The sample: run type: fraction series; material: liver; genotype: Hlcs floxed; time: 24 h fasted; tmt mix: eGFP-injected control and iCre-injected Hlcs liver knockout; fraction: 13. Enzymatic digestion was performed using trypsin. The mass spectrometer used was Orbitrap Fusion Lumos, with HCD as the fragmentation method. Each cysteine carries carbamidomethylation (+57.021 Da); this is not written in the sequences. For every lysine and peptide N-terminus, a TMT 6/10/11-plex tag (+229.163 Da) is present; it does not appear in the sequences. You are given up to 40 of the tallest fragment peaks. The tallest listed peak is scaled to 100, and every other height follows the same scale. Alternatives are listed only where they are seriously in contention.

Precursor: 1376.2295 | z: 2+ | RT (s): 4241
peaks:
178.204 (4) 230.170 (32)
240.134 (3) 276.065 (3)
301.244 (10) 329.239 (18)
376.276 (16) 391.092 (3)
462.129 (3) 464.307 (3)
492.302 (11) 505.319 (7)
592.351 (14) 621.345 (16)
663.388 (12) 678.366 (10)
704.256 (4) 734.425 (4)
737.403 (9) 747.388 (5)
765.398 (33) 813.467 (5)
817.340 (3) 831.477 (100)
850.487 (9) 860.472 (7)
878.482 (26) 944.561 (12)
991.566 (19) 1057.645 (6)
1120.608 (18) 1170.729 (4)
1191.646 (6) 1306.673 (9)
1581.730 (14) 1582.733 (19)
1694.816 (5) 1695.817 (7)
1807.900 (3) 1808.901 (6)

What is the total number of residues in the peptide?
Peptide length = 21 residues.

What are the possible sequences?
VYEGSILEADCDILIPAASEK (confidence 99%)

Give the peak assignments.
831.477 (y6), 765.398 (b5), 230.170 (intact tag), 878.482 (b6), 991.566 (b7), 1582.733 (b12 M+1), 1120.608 (b8), 329.239 (b1), 621.345 (b3), 376.276 (y1), 592.351 (y3), 1581.730 (b12), 944.561 (y7), 663.388 (y4), 492.302 (b2), 301.244 (a1), 678.366 (b4), 850.487 (a6), 737.403 (a5), 1306.673 (b10), 505.319 (y2), 1695.817 (b13 M+1), 860.472 (b6-H2O), 1191.646 (b9), 1808.901 (b14 M+1), 1057.645 (y8), 747.388 (b5-H2O), 813.467 (y6-H2O), 1694.816 (b13), 1170.729 (y9), 734.425 (y5), 391.092 (int(DCD)), 1807.900 (b14), 276.065 (int(DC)), 462.129 (int(ADCD)), 464.307 (a2), 240.134 (int(PAA))